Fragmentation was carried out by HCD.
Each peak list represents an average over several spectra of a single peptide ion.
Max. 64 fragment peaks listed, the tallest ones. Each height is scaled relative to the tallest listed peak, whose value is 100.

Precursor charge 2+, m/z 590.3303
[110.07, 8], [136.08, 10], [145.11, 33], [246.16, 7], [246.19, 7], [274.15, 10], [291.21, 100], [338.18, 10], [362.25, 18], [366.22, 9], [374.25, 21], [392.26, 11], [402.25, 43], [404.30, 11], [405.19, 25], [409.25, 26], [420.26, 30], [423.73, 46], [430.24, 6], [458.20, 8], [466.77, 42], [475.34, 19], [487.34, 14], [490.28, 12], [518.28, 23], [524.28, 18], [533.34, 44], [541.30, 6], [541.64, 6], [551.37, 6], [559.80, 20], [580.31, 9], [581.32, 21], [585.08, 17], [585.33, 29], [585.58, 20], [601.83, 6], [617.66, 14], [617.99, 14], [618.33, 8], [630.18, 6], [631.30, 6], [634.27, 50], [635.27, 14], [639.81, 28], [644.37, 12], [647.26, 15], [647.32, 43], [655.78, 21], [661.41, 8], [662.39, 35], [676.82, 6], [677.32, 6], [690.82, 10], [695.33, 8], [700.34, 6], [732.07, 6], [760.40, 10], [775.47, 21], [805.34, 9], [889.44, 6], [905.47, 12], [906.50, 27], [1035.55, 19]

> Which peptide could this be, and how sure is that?
[+144.1021]-EMLEIEK[+144.1021]
Chance of being right: 99%

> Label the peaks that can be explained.
291.21 -> y1, 533.34 -> y3, 402.25 -> y2-H2O, 647.32 -> b4, 662.39 -> y4, 145.11 -> cleaved tag, 420.26 -> y2, 906.50 -> y6, 405.19 -> b2, 518.28 -> b3, 581.32 -> parent-H2O^2, 775.47 -> y5, 644.37 -> y4-H2O, 490.28 -> a3, 274.15 -> b1, 760.40 -> b5, 246.16 -> a1, 889.44 -> b6

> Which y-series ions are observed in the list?
y1, y2, y3, y4, y5 and y6.

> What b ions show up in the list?
b1, b2, b3, b4, b5 and b6.

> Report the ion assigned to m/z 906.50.
Peak m/z 906.50 -> y6: the last 6 residues (MLEIEK), charge 1+.